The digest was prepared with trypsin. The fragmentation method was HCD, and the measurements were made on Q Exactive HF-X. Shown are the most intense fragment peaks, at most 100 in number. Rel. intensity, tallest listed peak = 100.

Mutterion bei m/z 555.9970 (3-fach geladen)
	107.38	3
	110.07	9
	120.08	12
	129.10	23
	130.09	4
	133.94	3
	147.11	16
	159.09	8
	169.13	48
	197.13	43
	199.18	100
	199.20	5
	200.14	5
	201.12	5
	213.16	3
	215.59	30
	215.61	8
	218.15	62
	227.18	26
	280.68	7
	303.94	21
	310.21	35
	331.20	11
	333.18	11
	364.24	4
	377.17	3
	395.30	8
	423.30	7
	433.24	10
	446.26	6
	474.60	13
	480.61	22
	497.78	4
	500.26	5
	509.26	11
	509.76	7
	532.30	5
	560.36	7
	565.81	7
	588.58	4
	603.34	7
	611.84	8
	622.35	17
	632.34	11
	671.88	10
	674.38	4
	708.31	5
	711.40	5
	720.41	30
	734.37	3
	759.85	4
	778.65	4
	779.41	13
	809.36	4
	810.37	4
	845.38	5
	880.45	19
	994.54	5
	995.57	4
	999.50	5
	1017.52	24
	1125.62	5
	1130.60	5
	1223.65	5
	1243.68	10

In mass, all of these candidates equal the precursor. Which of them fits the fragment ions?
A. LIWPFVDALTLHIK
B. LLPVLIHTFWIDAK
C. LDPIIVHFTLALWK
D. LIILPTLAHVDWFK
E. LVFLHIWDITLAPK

Choice B (LLPVLIHTFWIDAK). b and y ions matched: 3 for A, 17 for B, 1 for C, 3 for D and 2 for E.

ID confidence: near certain, 99%
Peak identities:
147.11: y1
218.15: y2
333.18: y3
446.26: y4
632.34: y5
779.41: y6
880.45: y7
1017.52: y8
509.26: y8^2
1130.60: y9
565.81: y9^2
1243.68: y10
622.35: y10^2
671.88: y11^2
720.41: y12^2
480.61: y12^3
227.18: b2
423.30: b4
129.10: y1-18
130.09: y1-17
200.14: y2-18
201.12: y2-17
999.50: y8-18
500.26: y8-18^2
711.40: y12-18^2
199.18: a2
395.30: a4
169.13: int. PV-28
197.13: int. PV
213.16: int. VL
310.21: int. LPV
364.24: int. LIH
560.36: int. PVLIH
110.07: imm(H)
120.08: imm(F)
159.09: imm(W)